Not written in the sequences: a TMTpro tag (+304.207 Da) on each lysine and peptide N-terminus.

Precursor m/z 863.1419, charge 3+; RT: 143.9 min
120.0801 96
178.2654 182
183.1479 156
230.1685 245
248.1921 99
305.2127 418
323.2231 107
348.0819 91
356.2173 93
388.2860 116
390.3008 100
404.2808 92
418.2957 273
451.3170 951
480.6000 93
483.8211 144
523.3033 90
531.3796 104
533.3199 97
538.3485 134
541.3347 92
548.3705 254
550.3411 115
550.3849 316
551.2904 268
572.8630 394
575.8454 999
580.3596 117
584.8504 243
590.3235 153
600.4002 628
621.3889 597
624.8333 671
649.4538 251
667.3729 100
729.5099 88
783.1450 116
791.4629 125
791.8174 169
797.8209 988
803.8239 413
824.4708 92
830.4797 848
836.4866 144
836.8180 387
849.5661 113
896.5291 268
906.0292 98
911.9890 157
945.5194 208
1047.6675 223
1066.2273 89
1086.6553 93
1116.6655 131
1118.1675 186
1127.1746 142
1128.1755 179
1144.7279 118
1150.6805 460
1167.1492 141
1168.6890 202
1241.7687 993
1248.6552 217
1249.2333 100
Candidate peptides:
1. LLS(ph)PLRDS(ph)PPPTSLVVK (0.99)
Formula: C99[13C]14H195N23[15N]4O36P2; Explained intensity: 50%; Bond coverage: 11 of 16; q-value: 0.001; Neutral mass: 2586.404 Da
Assigned peaks:
120.0801 96 unassigned
178.2654 182 unassigned
183.1479 156 unassigned
230.1685 245 unassigned
248.1921 99 unassigned
305.2127 418 tag ion
323.2231 107 unassigned
348.0819 91 unassigned
356.2173 93 unassigned
388.2860 116 unassigned
390.3008 100 a1
404.2808 92 unassigned
418.2957 273 b1
451.3170 951 y1
480.6000 93 unassigned
483.8211 144 b6-H3PO4(2+)
523.3033 90 unassigned
531.3796 104 b2
533.3199 97 unassigned
538.3485 134 unassigned
541.3347 92 b7-H3PO4(2+)
548.3705 254 unassigned
550.3411 115 unassigned
550.3849 316 y2
551.2904 268 unassigned
572.8630 394 y8(2+)
575.8454 999 unassigned
580.3596 117 unassigned
584.8504 243 unassigned
590.3235 153 b7(2+)
600.4002 628 b3-H3PO4
621.3889 597 y9(2+)
624.8333 671 b8-H3PO4(2+)
649.4538 251 y3
667.3729 100 unassigned
729.5099 88 unassigned
783.1450 116 unassigned
791.4629 125 y12-H3PO4(2+)
791.8174 169 unassigned
797.8209 988 unassigned
803.8239 413 unassigned
824.4708 92 unassigned
830.4797 848 precursor-H3PO4(3+)
836.4866 144 unassigned
836.8180 387 unassigned
849.5661 113 y5
896.5291 268 y14-H3PO4(2+)
906.0292 98 unassigned
911.9890 157 unassigned
945.5194 208 y14(2+)
1047.6675 223 y7
1066.2273 89 unassigned
1086.6553 93 unassigned
1116.6655 131 unassigned
1118.1675 186 unassigned
1127.1746 142 unassigned
1128.1755 179 unassigned
1144.7279 118 y8
1150.6805 460 unassigned
1167.1492 141 unassigned
1168.6890 202 unassigned
1241.7687 993 y9
1248.6552 217 b8-H3PO4
1249.2333 100 unassigned

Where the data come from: Sample conditions: fraction: 5. The proteins had been digested by trypsin. Fragmentation mode: HCD.